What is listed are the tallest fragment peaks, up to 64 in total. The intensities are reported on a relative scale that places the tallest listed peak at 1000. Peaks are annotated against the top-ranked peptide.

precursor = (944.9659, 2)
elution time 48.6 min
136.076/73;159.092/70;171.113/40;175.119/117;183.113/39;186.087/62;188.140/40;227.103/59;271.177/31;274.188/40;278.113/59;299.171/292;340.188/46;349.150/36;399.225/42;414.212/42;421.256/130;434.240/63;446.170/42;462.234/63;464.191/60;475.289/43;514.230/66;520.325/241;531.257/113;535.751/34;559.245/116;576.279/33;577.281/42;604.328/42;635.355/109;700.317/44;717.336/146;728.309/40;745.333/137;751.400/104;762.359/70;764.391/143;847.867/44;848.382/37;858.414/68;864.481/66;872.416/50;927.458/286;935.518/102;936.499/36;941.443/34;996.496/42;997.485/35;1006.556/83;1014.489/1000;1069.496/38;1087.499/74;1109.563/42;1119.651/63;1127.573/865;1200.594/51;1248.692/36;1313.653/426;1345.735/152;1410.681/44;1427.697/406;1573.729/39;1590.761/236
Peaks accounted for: immonium Y = 136.076 | immonium W = 159.092 | b2 = 171.113 | y1 = 175.119 | GQ internal = 186.087 | a3 = 271.177 | y2 = 274.188 | YN internal = 278.113 | b3 = 299.171 | GQY internal = 349.150 | NWL internal = 414.212 | y3 = 421.256 | a4 = 434.240 | b4 = 462.234 | YNW internal = 464.191 | y4 = 520.325 | b5 = 576.279 | YNWL internal = 577.281 | y5 = 635.355 | b6-NH3 = 745.333 | b6 = 762.359 | y6 = 764.391 | b7-NH3 = 858.414 | y7 = 927.458 | y8 = 1014.489 | y9-H2O = 1109.563 | y9 = 1127.573 | y10 = 1313.653 | y11-NH3 = 1410.681 | y11 = 1427.697 | y12-NH3 = 1573.729 | y12 = 1590.761
Interpretation: LGQYNWLSYEDVFVR (high)
Modified residues: none
Monoisotopic mass: 1887.9155 Da
Bonds covered: 13 of 14
Order taken from the database: L1-G2

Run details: The sample derives from Homo sapiens. Sample conditions: run type: fraction series; strain: Hep3B; material: cells; health: hepatocellular carcinoma; method: Q Exactive, data-dependent LC-MS/MS; fraction: fraction 14. Fragmentation used: HCD.